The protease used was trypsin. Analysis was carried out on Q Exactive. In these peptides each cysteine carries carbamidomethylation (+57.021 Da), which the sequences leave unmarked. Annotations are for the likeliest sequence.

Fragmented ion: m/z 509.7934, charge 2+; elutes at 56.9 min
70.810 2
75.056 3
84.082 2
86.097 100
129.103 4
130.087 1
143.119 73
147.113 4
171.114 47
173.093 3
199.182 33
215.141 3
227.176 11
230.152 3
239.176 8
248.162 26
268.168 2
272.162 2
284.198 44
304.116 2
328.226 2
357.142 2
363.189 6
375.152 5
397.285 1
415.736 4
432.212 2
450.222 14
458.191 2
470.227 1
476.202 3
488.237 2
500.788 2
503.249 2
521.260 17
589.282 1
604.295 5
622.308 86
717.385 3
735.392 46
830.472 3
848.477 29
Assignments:
147.113,y1
248.162,y2
363.189,y3
450.222,y4
521.260,y5
622.308,y6
735.392,y7
848.477,y8
171.114,b2
284.198,b3
397.285,b4
129.103,y1-H2O
130.087,y1-NH3
230.152,y2-H2O
432.212,y4-H2O
503.249,y5-H2O
604.295,y6-H2O
717.385,y7-H2O
830.472,y8-H2O
415.736,y8-H2O++
143.119,a2
500.788,parent-H2O++
173.093,int. TA
199.182,int. IL-CO
215.141,int. IT
227.176,int. IL
304.116,int. SDT
328.226,int. LIT
375.152,int. TASD
84.082,immonium K-NH3
86.097,immonium L/I
Proposed peptide: GILITASDTK 0.99
PTMs: none | Calculated mass: 1017.5706 Da | Bond coverage: 8 of 9 | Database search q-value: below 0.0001 | Neutral mass: 1017.572 Da | Order not shown by the fragments: G1-I2